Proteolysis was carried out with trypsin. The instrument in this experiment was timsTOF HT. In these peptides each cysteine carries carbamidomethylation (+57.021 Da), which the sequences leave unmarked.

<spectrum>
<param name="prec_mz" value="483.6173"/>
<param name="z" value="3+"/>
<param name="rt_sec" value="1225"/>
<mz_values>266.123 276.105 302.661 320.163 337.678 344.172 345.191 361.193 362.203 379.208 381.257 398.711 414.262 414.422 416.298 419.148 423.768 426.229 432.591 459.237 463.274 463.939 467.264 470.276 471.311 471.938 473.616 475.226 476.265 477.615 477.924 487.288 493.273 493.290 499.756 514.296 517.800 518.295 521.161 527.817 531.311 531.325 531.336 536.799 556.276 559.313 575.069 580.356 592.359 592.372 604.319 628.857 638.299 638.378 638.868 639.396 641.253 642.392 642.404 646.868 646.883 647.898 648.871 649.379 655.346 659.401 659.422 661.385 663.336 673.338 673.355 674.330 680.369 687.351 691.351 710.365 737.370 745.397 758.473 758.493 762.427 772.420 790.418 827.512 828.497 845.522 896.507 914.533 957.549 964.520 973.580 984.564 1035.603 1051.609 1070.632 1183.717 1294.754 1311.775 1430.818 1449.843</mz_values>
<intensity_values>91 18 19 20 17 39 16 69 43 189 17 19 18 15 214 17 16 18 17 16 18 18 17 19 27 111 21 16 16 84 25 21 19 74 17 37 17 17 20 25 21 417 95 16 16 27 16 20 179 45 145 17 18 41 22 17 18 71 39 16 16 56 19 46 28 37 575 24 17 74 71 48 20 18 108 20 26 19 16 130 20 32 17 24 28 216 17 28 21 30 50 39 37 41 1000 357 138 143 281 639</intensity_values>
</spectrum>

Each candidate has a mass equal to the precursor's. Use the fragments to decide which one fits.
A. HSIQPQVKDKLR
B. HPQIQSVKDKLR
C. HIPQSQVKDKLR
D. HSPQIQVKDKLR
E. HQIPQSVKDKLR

Best fit: E
Matched b and y ions stand at 7 for A, 13 for B, 10 for C, 7 for D and 18 for E.

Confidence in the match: 99%
What each peak is: 266.123 -> b2, 302.661 -> b5(2+), 361.193 -> b3-H2O, 379.208 -> b3, 414.262 -> y7-H2O(2+), 416.298 -> y3, 459.237 -> b4-NH3, 467.264 -> int(QIPQ), 476.265 -> b4, 477.615 -> prec-H2O(3+), 487.288 -> y8(2+), 514.296 -> y4-NH3, 531.325 -> y4, 592.359 -> y10(2+), 604.319 -> b5, 628.857 -> b11-H2O(2+), 642.392 -> y5-NH3, 659.422 -> y5, 673.338 -> b6-H2O, 674.330 -> b6-NH3, 691.351 -> b6, 758.493 -> y6, 762.427 -> a7, 772.420 -> b7-H2O, 790.418 -> b7, 827.512 -> y7-H2O, 828.497 -> y7-NH3, 845.522 -> y7, 973.580 -> y8, 1070.632 -> y9, 1183.717 -> y10, 1294.754 -> y11-NH3, 1311.775 -> y11